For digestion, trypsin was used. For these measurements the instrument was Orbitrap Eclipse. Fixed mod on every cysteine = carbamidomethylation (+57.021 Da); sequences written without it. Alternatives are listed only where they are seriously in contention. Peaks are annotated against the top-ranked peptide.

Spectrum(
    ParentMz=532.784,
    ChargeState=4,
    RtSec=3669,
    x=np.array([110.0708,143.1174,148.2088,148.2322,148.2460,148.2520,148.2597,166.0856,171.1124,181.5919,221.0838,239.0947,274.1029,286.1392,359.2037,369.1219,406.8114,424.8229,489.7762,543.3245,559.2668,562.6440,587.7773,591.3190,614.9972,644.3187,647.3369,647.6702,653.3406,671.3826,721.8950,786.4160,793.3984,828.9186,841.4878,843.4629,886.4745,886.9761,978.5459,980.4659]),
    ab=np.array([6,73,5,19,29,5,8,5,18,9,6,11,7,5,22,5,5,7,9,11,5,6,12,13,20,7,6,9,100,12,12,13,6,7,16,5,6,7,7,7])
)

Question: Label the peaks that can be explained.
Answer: 110.0708 [immonium H]; 143.1174 [a2]; 171.1124 [b2]; 274.1029 [internal DAS]; 286.1392 [b3]; 359.2037 [y3]; 489.7762 [y9++]; 543.3245 [y5]; 591.3190 [y16+++]; 614.9972 [y17+++]; 644.3187 [b12++]; 653.3406 [y18+++]; 671.3826 [y6]; 721.8950 [y13++]; 786.4160 [y14++]; 793.3984 [b15++]; 828.9186 [b16++]; 841.4878 [y8]; 886.4745 [y16++]; 886.9761 [y16++ isotope]; 978.5459 [y9]

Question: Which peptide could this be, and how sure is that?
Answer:
- GLDASIEHDIVHGLQALPSR	0.99

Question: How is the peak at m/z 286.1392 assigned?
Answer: mz=286.1392; ion=b3; description=the first 3 residues (GLD), charge 1+